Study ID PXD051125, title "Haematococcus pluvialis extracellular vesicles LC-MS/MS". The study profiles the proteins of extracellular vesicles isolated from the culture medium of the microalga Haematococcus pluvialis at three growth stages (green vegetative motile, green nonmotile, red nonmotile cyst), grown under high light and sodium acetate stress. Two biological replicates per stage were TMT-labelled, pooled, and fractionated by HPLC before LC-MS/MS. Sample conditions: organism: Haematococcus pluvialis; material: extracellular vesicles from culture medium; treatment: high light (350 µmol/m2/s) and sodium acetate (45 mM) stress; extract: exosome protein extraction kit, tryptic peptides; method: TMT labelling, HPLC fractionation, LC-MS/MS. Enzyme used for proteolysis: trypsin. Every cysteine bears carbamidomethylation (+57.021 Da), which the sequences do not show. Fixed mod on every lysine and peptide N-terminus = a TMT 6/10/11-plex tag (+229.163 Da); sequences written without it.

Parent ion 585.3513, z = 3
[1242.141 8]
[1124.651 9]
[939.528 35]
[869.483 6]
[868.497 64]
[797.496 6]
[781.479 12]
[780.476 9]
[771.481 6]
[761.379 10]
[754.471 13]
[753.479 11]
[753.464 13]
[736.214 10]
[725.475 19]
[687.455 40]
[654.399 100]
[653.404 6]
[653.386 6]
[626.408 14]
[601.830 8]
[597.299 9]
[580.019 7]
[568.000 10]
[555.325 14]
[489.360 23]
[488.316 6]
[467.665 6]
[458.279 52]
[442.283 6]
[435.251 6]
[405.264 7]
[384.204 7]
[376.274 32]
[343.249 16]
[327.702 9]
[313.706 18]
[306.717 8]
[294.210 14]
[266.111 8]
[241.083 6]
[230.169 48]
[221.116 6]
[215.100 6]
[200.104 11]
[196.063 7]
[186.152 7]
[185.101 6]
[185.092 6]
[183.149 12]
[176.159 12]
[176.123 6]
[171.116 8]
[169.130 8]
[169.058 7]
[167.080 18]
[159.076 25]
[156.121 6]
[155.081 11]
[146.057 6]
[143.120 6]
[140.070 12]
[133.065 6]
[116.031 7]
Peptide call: IDPVVDAQTPIK
Certainty: very strong, 99%
Chemical formula: C74[13C]8H138N16[15N]2O23
Monoisotopic mass: 1753.0391 Da
Error: -4.0 ppm
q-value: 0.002
Observed mass: 1753.032 Da
Termini: one end was not made by the enzyme
Residues whose order the peaks leave open: T9-P10
Fragment annotation:
[1242.141 8] = ?
[1124.651 9] = ?
[939.528 35] = b7
[869.483 6] = ?
[868.497 64] = b6
[797.496 6] = y5-H2O
[781.479 12] = ?
[780.476 9] = ?
[771.481 6] = ?
[761.379 10] = ?
[754.471 13] = ?
[753.479 11] = ?
[753.464 13] = b5
[736.214 10] = ?
[725.475 19] = a5
[687.455 40] = y4
[654.399 100] = b4
[653.404 6] = ?
[653.386 6] = ?
[626.408 14] = a4
[601.830 8] = ?
[597.299 9] = ?
[580.019 7] = ?
[568.000 10] = ?
[555.325 14] = b3
[489.360 23] = y2
[488.316 6] = ?
[467.665 6] = ?
[458.279 52] = b2
[442.283 6] = ?
[435.251 6] = ?
[405.264 7] = ?
[384.204 7] = ?
[376.274 32] = y1
[343.249 16] = b1
[327.702 9] = ?
[313.706 18] = ?
[306.717 8] = ?
[294.210 14] = ?
[266.111 8] = ?
[241.083 6] = ?
[230.169 48] = cleaved tag
[221.116 6] = ?
[215.100 6] = VD internal
[200.104 11] = ?
[196.063 7] = ?
[186.152 7] = ?
[185.101 6] = ?
[185.092 6] = ?
[183.149 12] = ?
[176.159 12] = ?
[176.123 6] = ?
[171.116 8] = ?
[169.130 8] = ?
[169.058 7] = ?
[167.080 18] = ?
[159.076 25] = ?
[156.121 6] = ?
[155.081 11] = ?
[146.057 6] = ?
[143.120 6] = ?
[140.070 12] = ?
[133.065 6] = ?
[116.031 7] = ?